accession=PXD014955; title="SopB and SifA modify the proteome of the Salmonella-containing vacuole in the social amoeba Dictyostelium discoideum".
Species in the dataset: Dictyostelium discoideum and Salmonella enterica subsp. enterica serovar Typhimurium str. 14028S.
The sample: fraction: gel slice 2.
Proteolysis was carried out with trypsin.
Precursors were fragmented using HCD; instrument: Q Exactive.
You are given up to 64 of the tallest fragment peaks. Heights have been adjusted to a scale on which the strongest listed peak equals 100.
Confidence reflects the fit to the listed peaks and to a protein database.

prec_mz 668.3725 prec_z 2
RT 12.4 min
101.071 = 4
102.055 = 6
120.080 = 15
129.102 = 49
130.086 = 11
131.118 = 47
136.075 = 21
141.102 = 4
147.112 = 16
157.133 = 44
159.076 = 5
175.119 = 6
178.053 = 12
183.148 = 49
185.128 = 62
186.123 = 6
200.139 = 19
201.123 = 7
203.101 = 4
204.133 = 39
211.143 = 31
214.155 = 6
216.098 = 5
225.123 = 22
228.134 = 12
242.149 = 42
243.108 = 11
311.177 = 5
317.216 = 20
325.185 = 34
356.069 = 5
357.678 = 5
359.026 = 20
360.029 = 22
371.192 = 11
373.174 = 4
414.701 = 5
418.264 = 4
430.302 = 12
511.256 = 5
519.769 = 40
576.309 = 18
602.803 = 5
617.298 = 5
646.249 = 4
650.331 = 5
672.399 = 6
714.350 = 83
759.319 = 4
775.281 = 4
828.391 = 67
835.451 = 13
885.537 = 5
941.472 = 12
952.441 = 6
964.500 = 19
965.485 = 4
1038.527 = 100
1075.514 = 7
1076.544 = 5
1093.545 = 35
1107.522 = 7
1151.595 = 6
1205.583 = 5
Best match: AILPINPAENQR
Match confidence: 0.99
Modifications: none
Chemical formula: C58H98N18O18
Explained intensity: 42%
Bond coverage: 7 of 11
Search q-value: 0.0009
Interpreted peaks: 1038.527 y9, 714.350 y6, 828.391 y7, 185.128 b2, 157.133 a2, 519.769 y9²⁺, 325.185 int PIN, 576.309 y10²⁺, 941.472 y8, 175.119 y1, 102.055 Imm-E, 617.298 y5, 357.678 y6²⁺, 414.701 y7²⁺, 511.256 y9-NH3²⁺, 101.071 Imm-Q